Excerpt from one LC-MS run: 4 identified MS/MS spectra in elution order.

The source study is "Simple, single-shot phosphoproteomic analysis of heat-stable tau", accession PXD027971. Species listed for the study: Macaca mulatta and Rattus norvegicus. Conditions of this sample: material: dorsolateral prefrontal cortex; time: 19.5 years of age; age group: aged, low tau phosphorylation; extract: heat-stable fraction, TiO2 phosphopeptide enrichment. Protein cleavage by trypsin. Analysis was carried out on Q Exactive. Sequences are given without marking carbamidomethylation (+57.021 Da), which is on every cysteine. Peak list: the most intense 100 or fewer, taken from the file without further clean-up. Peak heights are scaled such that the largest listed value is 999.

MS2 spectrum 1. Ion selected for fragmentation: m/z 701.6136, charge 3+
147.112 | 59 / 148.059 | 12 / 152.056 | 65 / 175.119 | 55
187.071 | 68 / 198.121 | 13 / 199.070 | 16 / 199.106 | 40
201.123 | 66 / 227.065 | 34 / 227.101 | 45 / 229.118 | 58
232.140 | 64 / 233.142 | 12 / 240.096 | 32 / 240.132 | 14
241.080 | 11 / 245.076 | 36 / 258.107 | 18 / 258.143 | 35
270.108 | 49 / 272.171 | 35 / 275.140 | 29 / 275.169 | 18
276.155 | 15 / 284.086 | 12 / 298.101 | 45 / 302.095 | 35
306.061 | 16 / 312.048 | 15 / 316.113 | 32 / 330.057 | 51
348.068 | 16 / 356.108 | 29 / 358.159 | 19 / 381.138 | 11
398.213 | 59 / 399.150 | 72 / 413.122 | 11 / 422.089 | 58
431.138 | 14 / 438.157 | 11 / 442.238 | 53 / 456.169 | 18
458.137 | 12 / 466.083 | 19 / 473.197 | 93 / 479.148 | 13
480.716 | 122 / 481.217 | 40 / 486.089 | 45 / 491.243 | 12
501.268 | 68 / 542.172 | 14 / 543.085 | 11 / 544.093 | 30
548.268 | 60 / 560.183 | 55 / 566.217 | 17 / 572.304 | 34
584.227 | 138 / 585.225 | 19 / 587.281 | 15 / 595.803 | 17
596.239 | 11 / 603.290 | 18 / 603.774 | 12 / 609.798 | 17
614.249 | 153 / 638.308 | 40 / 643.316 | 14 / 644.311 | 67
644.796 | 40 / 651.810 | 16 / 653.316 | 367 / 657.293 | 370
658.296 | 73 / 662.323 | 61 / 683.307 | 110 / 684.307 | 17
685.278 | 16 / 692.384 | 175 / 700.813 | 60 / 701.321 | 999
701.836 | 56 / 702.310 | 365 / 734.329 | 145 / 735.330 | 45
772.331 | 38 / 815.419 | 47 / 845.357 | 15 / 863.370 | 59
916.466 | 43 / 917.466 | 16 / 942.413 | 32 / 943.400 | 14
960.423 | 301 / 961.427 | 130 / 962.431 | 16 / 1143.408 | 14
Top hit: EDEGEPGDEGQPEGEGSQEK
Assignment confidence: 0.99
Peak identities: 147.112 [y1]; 227.065 [b2-18]; 245.076 [b2]; 258.143 [y2-18]; 270.108 [int(PGD)]; 276.155 [y2]; 284.086 [int(DEG-18)]; 298.101 [int(EGE-18)]; 302.095 [int(DEG)]; 316.113 [int(EGE)]; 356.108 [b3-18]; 399.150 [int(EPGD)]; 431.138 [b4]; 456.169 [int(PGDEG)]; 480.716 [y9(2+)]; 481.217 [y9(2+)+i]; 491.243 [y4]; 542.172 [b5-18]; 548.268 [y5]; 560.183 [b5]; 584.227 [int(PGDEGQ)]; 585.225 [int(PGDEGQ)+i]; 734.329 [y7]; 735.330 [y7+i]; 772.331 [y15(2+)]; 845.357 [y8-18]; 863.370 [y8]; 942.413 [y9-18]; 943.400 [y9-17]; 960.423 [y9]; 961.427 [y9+i]; 962.431 [y9+2i]; 1143.408 [b11]

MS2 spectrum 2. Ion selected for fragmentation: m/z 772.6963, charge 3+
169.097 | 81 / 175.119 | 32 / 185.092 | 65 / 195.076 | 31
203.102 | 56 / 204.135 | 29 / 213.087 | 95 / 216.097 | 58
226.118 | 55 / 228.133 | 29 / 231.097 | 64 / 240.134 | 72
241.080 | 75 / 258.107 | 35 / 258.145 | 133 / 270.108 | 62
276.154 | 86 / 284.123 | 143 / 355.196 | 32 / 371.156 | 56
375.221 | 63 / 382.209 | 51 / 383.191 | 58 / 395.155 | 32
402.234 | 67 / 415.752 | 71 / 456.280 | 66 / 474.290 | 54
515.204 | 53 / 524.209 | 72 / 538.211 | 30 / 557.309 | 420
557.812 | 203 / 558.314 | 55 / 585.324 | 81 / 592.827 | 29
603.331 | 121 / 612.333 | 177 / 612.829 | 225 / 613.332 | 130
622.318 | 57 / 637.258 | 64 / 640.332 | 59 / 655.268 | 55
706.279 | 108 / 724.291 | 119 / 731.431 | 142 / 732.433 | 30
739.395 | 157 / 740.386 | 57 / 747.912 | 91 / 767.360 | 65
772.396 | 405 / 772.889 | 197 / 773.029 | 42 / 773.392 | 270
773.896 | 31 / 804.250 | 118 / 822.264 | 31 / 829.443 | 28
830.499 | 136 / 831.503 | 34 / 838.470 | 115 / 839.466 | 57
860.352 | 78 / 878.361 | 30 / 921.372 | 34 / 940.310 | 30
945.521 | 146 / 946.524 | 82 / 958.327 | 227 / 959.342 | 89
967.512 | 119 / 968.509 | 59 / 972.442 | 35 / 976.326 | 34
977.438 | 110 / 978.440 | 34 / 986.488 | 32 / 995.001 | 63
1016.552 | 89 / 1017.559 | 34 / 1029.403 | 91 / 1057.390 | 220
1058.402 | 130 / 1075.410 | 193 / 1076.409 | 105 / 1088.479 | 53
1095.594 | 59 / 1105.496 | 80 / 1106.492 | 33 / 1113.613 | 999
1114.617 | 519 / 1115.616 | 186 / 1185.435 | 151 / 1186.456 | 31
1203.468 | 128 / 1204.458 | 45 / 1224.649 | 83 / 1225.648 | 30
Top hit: ETGTEHS(+79.97)PGVQPADVKEVVEK
Assignment confidence: 0.95
Peak identities: 169.097 [int(PA)]; 203.102 [a2]; 213.087 [b2-18]; 226.118 [int(QP)]; 228.133 [int(VQ)]; 231.097 [b2]; 258.145 [y2-18]; 270.108 [b3-18]; 276.154 [y2]; 284.123 [int(PAD)]; 371.156 [b4-18]; 375.221 [y3]; 382.209 [int(PGVQ)]; 383.191 [int(PADV)]; 415.752 [y7(2+)]; 456.280 [y4-18]; 474.290 [y4]; 538.211 [b10(2+)]; 557.309 [y10(2+)]; 557.812 [y10(2+)+i]; 558.314 [y10(2+)+2i]; 585.324 [y5-18]; 603.331 [y5]; 612.333 [y11-18(2+)]; 612.829 [y11-17(2+)]; 613.332 [y11-17(2+)+i]; 637.258 [b6-18]; 640.332 [int(PADVKE)]; 655.268 [b6]; 724.291 [b7-98]; 731.431 [y6]; 732.433 [y6+i]; 739.395 [y14-17(2+)]; 747.912 [y14(2+)]; 804.250 [b7-18]; 822.264 [b7]; 830.499 [y7]; 831.503 [y7+i]; 878.361 [b9-98]; 945.521 [y8]; 946.524 [y8+i]; 958.327 [b9-18]; 976.326 [b9]; 977.438 [b10-98]; 978.440 [b10-98+i]; 1016.552 [y9]; 1017.559 [y9+i]; 1057.390 [b10-18]; 1058.402 [b10-18+i]; 1075.410 [b10]; 1076.409 [b10+i]; 1095.594 [y10-18]; 1105.496 [b11-98]; 1106.492 [b11-98+i]; 1113.613 [y10]; 1114.617 [y10+i]; 1115.616 [y10+2i]; 1185.435 [b11-18]; 1186.456 [b11-17]; 1203.468 [b11]; 1224.649 [y11-17]; 1225.648 [y11-17+i]

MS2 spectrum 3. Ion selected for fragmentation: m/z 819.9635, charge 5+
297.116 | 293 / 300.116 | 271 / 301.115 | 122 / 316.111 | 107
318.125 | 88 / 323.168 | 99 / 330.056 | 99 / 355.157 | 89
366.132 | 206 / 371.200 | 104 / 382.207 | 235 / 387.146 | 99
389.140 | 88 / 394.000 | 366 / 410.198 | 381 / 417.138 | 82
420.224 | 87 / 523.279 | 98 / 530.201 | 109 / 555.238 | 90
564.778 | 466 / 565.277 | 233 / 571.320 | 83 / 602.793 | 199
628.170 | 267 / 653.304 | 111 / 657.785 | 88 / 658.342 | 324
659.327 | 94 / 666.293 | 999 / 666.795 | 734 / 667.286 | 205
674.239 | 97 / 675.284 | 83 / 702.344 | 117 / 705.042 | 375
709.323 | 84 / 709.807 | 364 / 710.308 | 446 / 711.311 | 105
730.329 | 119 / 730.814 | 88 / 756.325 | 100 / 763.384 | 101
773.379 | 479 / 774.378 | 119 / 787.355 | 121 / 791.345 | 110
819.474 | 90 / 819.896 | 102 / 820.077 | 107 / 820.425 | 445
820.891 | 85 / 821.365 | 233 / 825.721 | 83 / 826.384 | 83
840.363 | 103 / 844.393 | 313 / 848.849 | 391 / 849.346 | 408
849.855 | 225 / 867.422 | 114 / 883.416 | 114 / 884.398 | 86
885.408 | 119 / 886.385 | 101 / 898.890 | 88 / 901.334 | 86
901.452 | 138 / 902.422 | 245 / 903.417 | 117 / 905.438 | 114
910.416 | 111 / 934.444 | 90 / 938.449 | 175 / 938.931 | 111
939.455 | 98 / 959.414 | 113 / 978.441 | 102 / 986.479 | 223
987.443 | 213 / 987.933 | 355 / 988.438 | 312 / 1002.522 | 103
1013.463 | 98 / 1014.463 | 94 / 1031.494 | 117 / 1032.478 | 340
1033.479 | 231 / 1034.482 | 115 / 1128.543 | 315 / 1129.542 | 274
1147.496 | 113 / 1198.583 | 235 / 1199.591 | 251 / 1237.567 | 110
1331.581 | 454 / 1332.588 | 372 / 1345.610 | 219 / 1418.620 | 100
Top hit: (-17.03)-QS(+79.97)PDHPTVGAGVLHITENGPTEVDYSPSDMQDSSLSHK
Assignment confidence: 0.90
Peak identities: 300.116 [int(PSD)]; 301.115 [int(ENG)]; 371.200 [y3]; 387.146 [int(SPSD)]; 530.201 [b5-98]; 571.320 [y5]; 628.170 [b5]; 657.785 [y12-17(2+)]; 658.342 [y6]; 666.293 [y12(2+)]; 666.795 [y12(2+)+i]; 674.239 [int(PSDMQD)]; 709.807 [y13(2+)]; 710.308 [y13(2+)+i]; 730.329 [b14(2+)]; 773.379 [y7]; 774.378 [y7+i]; 791.345 [y14(2+)]; 840.363 [y15-17(2+)]; 848.849 [y15(2+)]; 849.346 [y15(2+)+i]; 883.416 [y8-18]; 884.398 [b9-98]; 901.452 [y8]; 938.449 [b19-98(2+)]; 978.441 [b19-18(2+)]; 987.443 [b19(2+)]; 1032.478 [y9]; 1033.479 [y9+i]; 1034.482 [y9+2i]; 1147.496 [y10]; 1331.581 [y12]; 1332.588 [y12+i]; 1418.620 [y13]

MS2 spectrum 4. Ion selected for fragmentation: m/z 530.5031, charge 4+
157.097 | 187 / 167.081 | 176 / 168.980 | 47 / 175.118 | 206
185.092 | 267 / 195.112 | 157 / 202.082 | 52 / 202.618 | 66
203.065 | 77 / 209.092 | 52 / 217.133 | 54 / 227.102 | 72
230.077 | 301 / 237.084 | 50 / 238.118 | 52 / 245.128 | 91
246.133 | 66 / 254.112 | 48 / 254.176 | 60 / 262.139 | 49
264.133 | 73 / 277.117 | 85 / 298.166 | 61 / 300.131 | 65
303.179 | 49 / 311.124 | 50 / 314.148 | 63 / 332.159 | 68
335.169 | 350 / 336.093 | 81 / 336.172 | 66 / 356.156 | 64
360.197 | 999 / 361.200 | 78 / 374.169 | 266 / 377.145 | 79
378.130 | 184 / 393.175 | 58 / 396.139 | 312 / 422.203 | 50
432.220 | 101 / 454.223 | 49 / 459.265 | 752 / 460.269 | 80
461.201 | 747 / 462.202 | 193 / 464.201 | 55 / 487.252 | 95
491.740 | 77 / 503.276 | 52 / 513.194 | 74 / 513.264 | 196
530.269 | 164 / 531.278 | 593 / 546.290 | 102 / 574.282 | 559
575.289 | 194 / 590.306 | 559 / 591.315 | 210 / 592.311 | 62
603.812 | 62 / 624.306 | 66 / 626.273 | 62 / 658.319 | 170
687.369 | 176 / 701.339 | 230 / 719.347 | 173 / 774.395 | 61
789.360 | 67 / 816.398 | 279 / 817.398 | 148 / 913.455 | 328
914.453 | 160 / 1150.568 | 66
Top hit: SPFEIISPPAS(+79.97)PPEMVGQR
Assignment confidence: 0.98
Peak identities: 157.097 [a2]; 167.081 [b2-18]; 175.118 [y1]; 185.092 [b2]; 195.112 [int(PP)]; 209.092 [int(PE-18)]; 217.133 [int(PF-28)]; 227.102 [int(PE)]; 245.128 [int(PF)]; 277.117 [int(FE)]; 303.179 [y2]; 314.148 [b3-18]; 332.159 [b3]; 336.093 [int(PAS(+79.97))]; 360.197 [y3]; 361.200 [y3+i]; 374.169 [int(PFE)]; 459.265 [y4]; 460.269 [y4+i]; 461.201 [b4]; 462.202 [b4+i]; 487.252 [int(PFEI)]; 491.740 [y9-98(2+)]; 546.290 [a5]; 574.282 [b5]; 575.289 [b5+i]; 590.306 [y5]; 591.315 [y5+i]; 624.306 [y12-98(2+)]; 687.369 [b6]; 701.339 [y6-18]; 719.347 [y6]; 774.395 [b7]; 816.398 [y7]; 817.398 [y7+i]; 913.455 [y8]; 914.453 [y8+i]; 1150.568 [y11-98]